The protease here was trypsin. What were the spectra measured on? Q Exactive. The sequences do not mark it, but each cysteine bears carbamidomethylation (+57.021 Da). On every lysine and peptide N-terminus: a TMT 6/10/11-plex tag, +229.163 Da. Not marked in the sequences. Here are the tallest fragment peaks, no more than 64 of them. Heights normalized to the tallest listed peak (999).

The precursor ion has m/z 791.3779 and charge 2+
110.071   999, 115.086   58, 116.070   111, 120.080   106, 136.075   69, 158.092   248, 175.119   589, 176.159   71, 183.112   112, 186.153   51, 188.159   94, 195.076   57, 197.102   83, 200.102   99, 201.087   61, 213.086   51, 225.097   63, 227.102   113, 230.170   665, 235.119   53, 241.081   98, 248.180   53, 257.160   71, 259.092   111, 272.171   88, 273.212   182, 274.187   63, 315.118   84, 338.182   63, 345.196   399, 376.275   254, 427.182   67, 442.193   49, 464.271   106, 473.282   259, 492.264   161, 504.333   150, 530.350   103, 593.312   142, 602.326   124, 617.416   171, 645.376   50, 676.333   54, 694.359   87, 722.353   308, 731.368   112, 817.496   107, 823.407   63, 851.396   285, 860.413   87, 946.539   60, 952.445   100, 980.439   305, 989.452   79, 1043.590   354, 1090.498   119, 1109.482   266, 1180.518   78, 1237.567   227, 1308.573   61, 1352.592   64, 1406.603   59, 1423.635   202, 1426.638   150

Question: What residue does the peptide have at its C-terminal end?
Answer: Arginine (R).

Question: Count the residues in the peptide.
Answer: 11 residues long.

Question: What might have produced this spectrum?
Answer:
* DFTEEEEAQVR [0.90]

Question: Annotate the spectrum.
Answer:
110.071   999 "none", 115.086   58 "none", 116.070   111 "none", 120.080   106 "imm. F", 136.075   69 "none", 158.092   248 "y1-NH3", 175.119   589 "y1", 176.159   71 "none", 183.112   112 "none", 186.153   51 "none", 188.159   94 "none", 195.076   57 "none", 197.102   83 "none", 200.102   99 "internal-AQ", 201.087   61 "internal-EA", 213.086   51 "none", 225.097   63 "none", 227.102   113 "none", 230.170   665 "whole tag", 235.119   53 "none", 241.081   98 "internal-EE-H2O", 248.180   53 "none", 257.160   71 "y2-NH3", 259.092   111 "internal-EE", 272.171   88 "none", 273.212   182 "none", 274.187   63 "y2", 315.118   84 "none", 338.182   63 "none", 345.196   399 "b1", 376.275   254 "none", 427.182   67 "none", 442.193   49 "none", 464.271   106 "a2", 473.282   259 "y4", 492.264   161 "b2", 504.333   150 "none", 530.350   103 "none", 593.312   142 "b3", 602.326   124 "y5", 617.416   171 "none", 645.376   50 "none", 676.333   54 "none", 694.359   87 "a4", 722.353   308 "b4", 731.368   112 "y6", 817.496   107 "none", 823.407   63 "a5", 851.396   285 "b5", 860.413   87 "y7", 946.539   60 "none", 952.445   100 "a6", 980.439   305 "b6", 989.452   79 "y8", 1043.590   354 "none", 1090.498   119 "y9", 1109.482   266 "b7", 1180.518   78 "b8", 1237.567   227 "y10", 1308.573   61 "b9", 1352.592   64 "none", 1406.603   59 "none", 1423.635   202 "none", 1426.638   150 "none"

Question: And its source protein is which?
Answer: S-phase kinase-associated protein 1 (SKP1, P63208), residues 144 to 154.